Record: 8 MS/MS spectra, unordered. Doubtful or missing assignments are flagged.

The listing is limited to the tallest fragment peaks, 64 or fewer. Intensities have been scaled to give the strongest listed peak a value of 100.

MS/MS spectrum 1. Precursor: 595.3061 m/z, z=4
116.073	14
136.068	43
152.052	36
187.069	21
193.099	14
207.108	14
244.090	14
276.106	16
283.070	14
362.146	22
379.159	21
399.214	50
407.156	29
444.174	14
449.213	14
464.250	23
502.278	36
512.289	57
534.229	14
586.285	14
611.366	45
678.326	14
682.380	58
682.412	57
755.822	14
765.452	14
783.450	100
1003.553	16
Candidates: {"ADGEALAEEMTLRDALSLFVAR": "toss-up"}
Peak assignments: b2 187.069, b3 244.090, b5 444.174, y18²⁺ 1003.553

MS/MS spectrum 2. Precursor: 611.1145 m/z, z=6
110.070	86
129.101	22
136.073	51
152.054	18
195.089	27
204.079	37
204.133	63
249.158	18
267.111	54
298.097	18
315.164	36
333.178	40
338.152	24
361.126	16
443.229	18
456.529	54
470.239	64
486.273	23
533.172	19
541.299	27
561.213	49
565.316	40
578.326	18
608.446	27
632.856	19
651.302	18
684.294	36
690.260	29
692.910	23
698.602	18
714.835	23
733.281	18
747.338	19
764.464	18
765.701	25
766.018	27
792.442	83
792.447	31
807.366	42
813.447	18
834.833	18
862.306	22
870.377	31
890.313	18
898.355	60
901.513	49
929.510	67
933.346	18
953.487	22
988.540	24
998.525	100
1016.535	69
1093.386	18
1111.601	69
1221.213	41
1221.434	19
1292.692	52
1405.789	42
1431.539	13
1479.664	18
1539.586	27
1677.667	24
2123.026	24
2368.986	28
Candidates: {"HGIRLTNHSLYLYGHC[+57.0215]AEGDC[+57.0215]REDEHAHEGK": "near certain"}
Mods: carbamidomethylation on C16 and carbamidomethylation on C21 | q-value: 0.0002 | Source protein: Ferric uptake regulation protein (fur, P0A9B1) | Location: 118-148 | Organism: Escherichia coli
Peak assignments: imm(H) 110.070, y1-H2O 129.101, b2 195.089, y2 204.133, int EH 267.111, int HC[+57.0215] 298.097, y3-H2O 315.164, y3 333.178, y11³⁺ 456.529, y4 470.239, int DC[+57.0215]RE 561.213, b10²⁺ 565.316, y11²⁺ 684.294, y18³⁺ 698.602, y12-NH3²⁺ 733.281, b20³⁺ 765.701, b7 792.447, y7 807.366, b14²⁺ 813.447, y14²⁺ 834.833, a8 901.513, b8 929.510, a9 988.540, b9-H2O 998.525, b9 1016.535, b10-H2O 1111.601, precursor³⁺ 1221.213, b11 1292.692, b12 1405.789, b18 2123.026

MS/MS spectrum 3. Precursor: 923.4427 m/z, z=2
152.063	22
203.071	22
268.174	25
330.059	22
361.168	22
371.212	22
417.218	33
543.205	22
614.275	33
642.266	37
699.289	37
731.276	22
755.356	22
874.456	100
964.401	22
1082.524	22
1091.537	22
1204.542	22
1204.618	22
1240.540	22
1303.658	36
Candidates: {"[-17.0265]-QLT[+79.9663]HVLSDDSVAEQLK": "toss-up"}
Peak assignments: b4 543.205, a5 614.275, b5 642.266, b6 755.356, precursor-H3PO4²⁺ 874.456, y10 1091.537, y11 1204.618, b11-H2O 1240.540, y12 1303.658

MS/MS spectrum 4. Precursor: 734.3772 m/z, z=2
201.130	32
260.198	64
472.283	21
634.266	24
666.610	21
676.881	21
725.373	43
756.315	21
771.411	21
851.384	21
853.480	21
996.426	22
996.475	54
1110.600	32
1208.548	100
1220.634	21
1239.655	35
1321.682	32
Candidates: {"DIEGEARPQPDIK": "very likely"}
Mods: none | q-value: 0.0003 | Source protein: Energy-dependent translational throttle protein EttA (ettA, P0A9W4) | Location: 58-70 | Organism: Escherichia coli
Peak assignments: y2 260.198, y4 472.283, precursor-H2O²⁺ 725.373, b8-NH3 851.384, y7 853.480, b9 996.475, y10 1110.600, b11 1208.548, y11 1239.655

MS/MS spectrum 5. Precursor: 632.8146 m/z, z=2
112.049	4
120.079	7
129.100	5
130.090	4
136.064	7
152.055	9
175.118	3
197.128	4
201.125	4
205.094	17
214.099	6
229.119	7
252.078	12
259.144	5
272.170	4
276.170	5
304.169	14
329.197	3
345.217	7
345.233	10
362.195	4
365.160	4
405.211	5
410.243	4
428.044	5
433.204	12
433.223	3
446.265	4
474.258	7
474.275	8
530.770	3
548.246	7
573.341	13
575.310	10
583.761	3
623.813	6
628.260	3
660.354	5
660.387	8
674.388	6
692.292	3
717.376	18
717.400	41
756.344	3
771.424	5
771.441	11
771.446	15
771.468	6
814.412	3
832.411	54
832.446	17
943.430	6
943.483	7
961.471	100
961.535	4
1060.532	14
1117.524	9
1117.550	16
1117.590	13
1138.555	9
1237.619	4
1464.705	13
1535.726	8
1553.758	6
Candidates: {"FGVEDGSVEGLR": "near certain"}
Mods: none | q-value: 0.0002 | Source protein: Trigger factor (tig, P0A851) | Location: 256-267 | Organism: Escherichia coli
Peak assignments: imm(F) 120.079, y1 175.118, int VE-CO 201.125, b2 205.094, int VE 229.119, a3 276.170, b3 304.169, y3 345.233, b4 433.204, y4 474.275, y10²⁺ 530.770, b5 548.246, y5 573.341, precursor-H2O²⁺ 623.813, b7 692.292, y7 717.400, y8-H2O 814.412, y8 832.411, y9-H2O 943.430, y9 961.471, y10 1060.532, y11 1117.550

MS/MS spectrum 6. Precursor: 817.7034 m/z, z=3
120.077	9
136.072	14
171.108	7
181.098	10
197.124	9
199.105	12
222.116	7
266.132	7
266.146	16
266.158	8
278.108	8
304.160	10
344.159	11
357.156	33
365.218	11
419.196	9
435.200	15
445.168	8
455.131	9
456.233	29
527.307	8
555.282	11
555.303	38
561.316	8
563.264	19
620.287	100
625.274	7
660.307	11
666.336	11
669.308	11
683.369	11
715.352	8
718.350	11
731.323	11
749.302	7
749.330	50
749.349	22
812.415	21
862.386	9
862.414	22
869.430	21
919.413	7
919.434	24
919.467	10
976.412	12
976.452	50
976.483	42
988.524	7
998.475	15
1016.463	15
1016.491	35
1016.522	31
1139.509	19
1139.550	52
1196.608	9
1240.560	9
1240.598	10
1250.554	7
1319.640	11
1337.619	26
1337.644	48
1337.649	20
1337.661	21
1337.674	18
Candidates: {"T[+79.9663]LC[+57.0215]VVQEGFPTYGGLEGGAMER": "near certain"}
Mods: phosphorylation on T1 and carbamidomethylation on C3 | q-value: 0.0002 | Source protein: Tryptophanase (tnaA, Q8XB34) | Location: 296-317 | Organism: Escherichia coli
Peak assignments: y2 304.160, b3-H3PO4 357.156, int PTYG 419.196, y3 435.200, b3 455.131, b4-H3PO4 456.233, b5-H3PO4 555.303, y5 563.264, y6 620.287, y13-H2O²⁺ 660.307, y13²⁺ 669.308, y7-H2O 731.323, y7 749.330, y8 862.414, b8-H3PO4 869.430, y9 919.434, y10 976.452, b9-H3PO4 1016.491, y11 1139.509, y12 1240.560, y13 1337.619

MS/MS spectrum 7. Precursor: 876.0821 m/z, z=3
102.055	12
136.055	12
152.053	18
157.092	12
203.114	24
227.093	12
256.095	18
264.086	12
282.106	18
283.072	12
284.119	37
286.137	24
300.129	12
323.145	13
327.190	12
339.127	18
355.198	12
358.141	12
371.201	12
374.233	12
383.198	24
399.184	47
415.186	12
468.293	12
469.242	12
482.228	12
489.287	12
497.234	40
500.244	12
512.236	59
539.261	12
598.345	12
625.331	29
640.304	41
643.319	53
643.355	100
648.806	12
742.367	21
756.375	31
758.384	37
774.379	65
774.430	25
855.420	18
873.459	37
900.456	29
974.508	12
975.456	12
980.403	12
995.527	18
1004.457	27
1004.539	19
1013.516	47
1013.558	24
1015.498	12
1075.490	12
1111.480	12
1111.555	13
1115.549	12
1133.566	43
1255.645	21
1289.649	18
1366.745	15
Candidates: {"T[+79.9663]TDVTGTIELPEGVEMVMPGDNIK": "toss-up", "TT[+79.9663]DVTGTIELPEGVEMVMPGDNIK": "long shot", "TTDVT[+79.9663]GTIELPEGVEMVMPGDNIK": "long shot", "TTDVTGT[+79.9663]IELPEGVEMVMPGDNIK": "long shot"}
The fragments leave the site open.
Source protein: Elongation factor Tu (tufA, P0A6N3) | Location: 335-358 | Organism: Escherichia coli
Peak assignments (first sequence): imm(E) 102.055, b2 283.072, int EGV 286.137, y3 374.233, b4-H3PO4 399.184, int PGDNI 497.234, b5-H3PO4 500.244, int PEGVE 512.236, y6-H2O 625.331, y7-H2O 756.375, y7 774.379, y8 873.459, b9-H2O 980.403, b10-H3PO4 1013.516, b10 1111.480

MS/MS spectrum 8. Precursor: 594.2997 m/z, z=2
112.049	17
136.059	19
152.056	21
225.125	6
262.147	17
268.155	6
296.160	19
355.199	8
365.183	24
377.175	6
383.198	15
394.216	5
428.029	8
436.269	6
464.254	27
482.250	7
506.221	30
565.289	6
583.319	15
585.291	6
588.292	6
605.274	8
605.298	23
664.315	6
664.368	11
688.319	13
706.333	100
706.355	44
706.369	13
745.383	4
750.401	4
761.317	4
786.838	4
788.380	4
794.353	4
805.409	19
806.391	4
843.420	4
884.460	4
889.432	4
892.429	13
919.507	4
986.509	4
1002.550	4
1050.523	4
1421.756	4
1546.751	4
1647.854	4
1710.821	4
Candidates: {"[-17.0265]-QLASVTVEDSR": "near certain"}
Mods: cyclisation to pyroglutamate on the N-terminus | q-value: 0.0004 | Source protein: Ribosome-recycling factor (frr, P0A807) | Location: 53-63 | Organism: Escherichia coli
Peak assignments: b2 225.125, y2 262.147, b3 296.160, a4 355.199, b4-H2O 365.183, y3 377.175, b4 383.198, b5-H2O 464.254, y9²⁺ 482.250, y4 506.221, b6-H2O 565.289, b6 583.319, precursor-H2O²⁺ 585.291, y5 605.298, b7-H2O 664.368, y6-H2O 688.319, y6 706.333, y7-NH3 788.380, y7 805.409, y8 892.429

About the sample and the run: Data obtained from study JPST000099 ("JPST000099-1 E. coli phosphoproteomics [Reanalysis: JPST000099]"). Sample source (organism): Escherichia coli. Peptides were generated by digestion with trypsin. Acquisition was done on TripleTOF 5600.